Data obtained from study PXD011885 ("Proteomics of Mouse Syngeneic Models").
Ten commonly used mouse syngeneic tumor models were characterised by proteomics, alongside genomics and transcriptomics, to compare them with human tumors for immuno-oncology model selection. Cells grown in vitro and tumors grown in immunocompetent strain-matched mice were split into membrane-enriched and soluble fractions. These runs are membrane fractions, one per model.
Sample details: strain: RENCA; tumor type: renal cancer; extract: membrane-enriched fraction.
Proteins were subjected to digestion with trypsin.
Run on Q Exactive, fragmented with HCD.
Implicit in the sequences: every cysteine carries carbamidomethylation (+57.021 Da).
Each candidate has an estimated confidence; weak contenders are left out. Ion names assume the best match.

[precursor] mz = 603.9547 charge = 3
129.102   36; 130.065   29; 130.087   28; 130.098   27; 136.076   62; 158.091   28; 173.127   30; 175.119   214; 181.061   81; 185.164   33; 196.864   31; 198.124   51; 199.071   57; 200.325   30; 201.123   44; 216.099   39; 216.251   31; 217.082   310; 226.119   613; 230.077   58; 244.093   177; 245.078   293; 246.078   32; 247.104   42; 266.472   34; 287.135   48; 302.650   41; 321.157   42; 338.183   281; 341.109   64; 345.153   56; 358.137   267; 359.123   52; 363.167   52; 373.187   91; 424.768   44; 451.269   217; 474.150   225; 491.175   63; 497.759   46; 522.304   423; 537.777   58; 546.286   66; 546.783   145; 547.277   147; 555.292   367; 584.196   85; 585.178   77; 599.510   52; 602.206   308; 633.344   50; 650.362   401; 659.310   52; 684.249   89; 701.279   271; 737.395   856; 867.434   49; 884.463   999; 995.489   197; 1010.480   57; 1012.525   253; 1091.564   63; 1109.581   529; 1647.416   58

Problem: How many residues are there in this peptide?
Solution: Length: 15 residues.

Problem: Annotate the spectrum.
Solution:
m/z 175.119: y1+
m/z 338.183: y2+
m/z 451.269: y3+
m/z 522.304: y4+
m/z 650.362: y5+
m/z 737.395: y6+
m/z 884.463: y7+
m/z 1012.525: y8+
m/z 1109.581: y9+
m/z 555.292: y9++
m/z 245.078: b2+
m/z 359.123: b3+
m/z 474.150: b4+
m/z 602.206: b5+
m/z 701.279: b6+
m/z 158.091: y1-NH3+
m/z 321.157: y2-NH3+
m/z 633.344: y5-NH3+
m/z 867.434: y7-NH3+
m/z 995.489: y8-NH3+
m/z 497.759: y8-H2O++
m/z 1091.564: y9-H2O+
m/z 546.286: y9-H2O++
m/z 546.783: y9-NH3++
m/z 341.109: b3-H2O+
m/z 584.196: b5-H2O+
m/z 585.178: b5-NH3+
m/z 684.249: b6-NH3+
m/z 217.082: a2+
m/z 198.124: int(PQ-CO)
m/z 216.099: int(SQ)
m/z 226.119: int(PQ)
m/z 230.077: int(ND)
m/z 244.093: int(EN)
m/z 287.135: int(SQA)
m/z 358.137: int(NDQ)
m/z 363.167: int(QFS)
m/z 373.187: int(PQF)
m/z 136.076: immonium Y

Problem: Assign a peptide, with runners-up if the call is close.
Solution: DENDQVPQFSQAIYR
P(correct): 0.99

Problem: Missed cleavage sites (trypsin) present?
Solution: Zero missed sites.

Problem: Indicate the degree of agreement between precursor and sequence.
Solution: Calculation gives m/z 603.9516, hence an error of +5.1 ppm.